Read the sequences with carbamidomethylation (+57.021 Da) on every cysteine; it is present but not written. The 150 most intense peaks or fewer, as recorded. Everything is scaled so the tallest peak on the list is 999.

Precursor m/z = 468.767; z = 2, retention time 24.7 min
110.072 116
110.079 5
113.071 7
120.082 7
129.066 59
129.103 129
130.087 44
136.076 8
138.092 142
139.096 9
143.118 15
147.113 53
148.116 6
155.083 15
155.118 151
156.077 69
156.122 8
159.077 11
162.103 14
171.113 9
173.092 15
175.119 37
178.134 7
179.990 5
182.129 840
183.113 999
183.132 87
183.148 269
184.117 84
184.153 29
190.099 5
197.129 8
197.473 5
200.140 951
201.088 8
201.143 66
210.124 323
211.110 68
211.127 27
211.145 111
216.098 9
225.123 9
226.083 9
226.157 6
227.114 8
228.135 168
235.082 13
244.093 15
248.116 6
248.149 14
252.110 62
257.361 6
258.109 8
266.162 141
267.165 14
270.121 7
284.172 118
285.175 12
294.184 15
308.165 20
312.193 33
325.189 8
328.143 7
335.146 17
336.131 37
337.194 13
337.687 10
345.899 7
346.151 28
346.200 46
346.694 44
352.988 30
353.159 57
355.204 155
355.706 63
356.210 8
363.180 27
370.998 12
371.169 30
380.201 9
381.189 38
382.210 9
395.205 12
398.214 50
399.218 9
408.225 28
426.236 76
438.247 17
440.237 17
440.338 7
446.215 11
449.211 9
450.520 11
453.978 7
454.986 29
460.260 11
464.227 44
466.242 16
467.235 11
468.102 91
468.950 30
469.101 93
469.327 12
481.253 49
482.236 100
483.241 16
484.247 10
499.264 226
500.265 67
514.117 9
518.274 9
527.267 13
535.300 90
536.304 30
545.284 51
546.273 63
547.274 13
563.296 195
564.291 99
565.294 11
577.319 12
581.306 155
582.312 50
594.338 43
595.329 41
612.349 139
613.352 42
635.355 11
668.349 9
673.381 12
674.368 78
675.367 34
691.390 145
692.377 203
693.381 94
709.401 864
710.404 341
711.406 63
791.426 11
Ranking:
1) QVPLTNHK, probability 99%
Theoretical neutral mass: 935.5189 Da; Cleavages seen: 6 of 7; Protein match: Ubiquitin carboxyl-terminal hydrolase 3 (USP3, Q9Y6I4); Organism: Homo sapiens; Observed mass: 935.519 Da; Order not shown by the fragments: Q1-V2
Peak identities: 110.072 is imm(H), 129.103 is y1-18, 130.087 is y1-17, 147.113 is y1, 148.116 is y1 M+1, 183.148 is int(PL-28), 184.153 is int(PL-28) M+1, 197.129 is int(VP), 200.140 is a2, 201.143 is a2 M+1, 210.124 is b2-18, 211.110 is b2-17, 211.127 is b2-18 M+1, 211.145 is int(PL), 216.098 is int(TN), 228.135 is b2, 252.110 is int(NH), 266.162 is y2-18, 267.165 is y2-18 M+1, 284.172 is y2, 285.175 is y2 M+1, 294.184 is int(PLT-18), 312.193 is int(PLT), 325.189 is b3, 335.146 is int(TNH-18), 346.200 is y6-18^2+, 346.694 is y6-17^2+, 353.159 is int(TNH), 355.204 is y6^2+, 355.706 is y6^2+ M+1, 356.210 is y6^2+ M+2, 381.189 is y3-17, 398.214 is y3, 399.218 is y3 M+1, 426.236 is int(PLTN), 466.242 is int(LTNH), 481.253 is y4-18, 482.236 is y4-17, 483.241 is y4-17 M+1, 484.247 is y4-17 M+2, 499.264 is y4, 500.265 is y4 M+1, 563.296 is int(PLTNH), 594.338 is y5-18, 612.349 is y5, 613.352 is y5 M+1, 635.355 is b6-18, 691.390 is y6-18, 692.377 is y6-17, 693.381 is y6-17 M+1, 709.401 is y6, 710.404 is y6 M+1, 711.406 is y6 M+2

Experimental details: Organism of origin: Homo sapiens. Note that fragmentation was by HCD.